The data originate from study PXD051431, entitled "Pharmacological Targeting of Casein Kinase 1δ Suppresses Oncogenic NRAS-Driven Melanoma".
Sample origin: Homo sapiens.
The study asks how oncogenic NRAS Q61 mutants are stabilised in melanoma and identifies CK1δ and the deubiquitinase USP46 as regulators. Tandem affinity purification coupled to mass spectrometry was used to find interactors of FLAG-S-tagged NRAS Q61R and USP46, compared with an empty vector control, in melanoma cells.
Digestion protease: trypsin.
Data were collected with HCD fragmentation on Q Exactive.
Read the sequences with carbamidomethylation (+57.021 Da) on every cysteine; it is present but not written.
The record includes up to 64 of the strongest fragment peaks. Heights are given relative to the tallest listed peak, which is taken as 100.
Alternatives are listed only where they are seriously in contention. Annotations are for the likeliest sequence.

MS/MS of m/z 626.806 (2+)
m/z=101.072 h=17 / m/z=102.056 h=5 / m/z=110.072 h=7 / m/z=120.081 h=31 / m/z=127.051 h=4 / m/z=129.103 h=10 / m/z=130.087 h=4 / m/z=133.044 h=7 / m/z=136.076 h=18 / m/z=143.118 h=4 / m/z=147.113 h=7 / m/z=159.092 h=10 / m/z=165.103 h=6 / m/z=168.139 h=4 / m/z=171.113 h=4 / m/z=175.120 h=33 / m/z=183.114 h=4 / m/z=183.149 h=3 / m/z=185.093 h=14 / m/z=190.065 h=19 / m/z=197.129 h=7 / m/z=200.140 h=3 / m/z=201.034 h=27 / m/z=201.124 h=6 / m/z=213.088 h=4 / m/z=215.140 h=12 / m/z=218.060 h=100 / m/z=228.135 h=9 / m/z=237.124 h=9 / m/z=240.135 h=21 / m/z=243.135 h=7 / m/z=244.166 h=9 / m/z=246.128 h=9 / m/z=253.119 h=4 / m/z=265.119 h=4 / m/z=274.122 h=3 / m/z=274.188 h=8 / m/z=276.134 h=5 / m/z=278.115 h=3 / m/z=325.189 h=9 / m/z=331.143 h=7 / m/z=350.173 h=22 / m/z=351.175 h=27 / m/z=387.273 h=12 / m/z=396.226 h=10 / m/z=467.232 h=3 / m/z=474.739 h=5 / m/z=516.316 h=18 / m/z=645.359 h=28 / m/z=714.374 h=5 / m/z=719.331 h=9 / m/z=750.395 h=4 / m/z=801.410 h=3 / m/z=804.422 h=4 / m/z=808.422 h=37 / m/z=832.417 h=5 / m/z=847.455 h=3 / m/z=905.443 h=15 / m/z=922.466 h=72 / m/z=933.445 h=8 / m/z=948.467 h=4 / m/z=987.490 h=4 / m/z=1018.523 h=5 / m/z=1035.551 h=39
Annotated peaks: {"102.056": "E immonium", "133.044": "C(cam) immonium", "136.076": "Y immonium", "175.120": "y1", "190.065": "a2", "200.140": "internal IN-CO", "215.140": "internal EL-CO", "218.060": "b2", "228.135": "internal IN", "243.135": "internal EL", "246.128": "internal CI-CO", "274.122": "internal CI", "274.188": "y2", "278.115": "internal NY", "331.143": "b3", "387.273": "y3", "516.316": "y4", "645.359": "y5", "808.422": "y6", "905.443": "y7-NH3", "922.466": "y7", "1018.523": "y8-NH3", "1035.551": "y8"}
Peptide matches:
#1 GCINYEELVR (prob. 99%)
Modified residues: only the fixed ones
Cleavages seen: 8 of 9
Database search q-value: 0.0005
Protein match: Isoform Smooth muscle of Myosin light polypeptide 6 (MYL6, P60660-2)
Neutral mass: 1251.597 Da
Order not shown by the fragments: G1-C2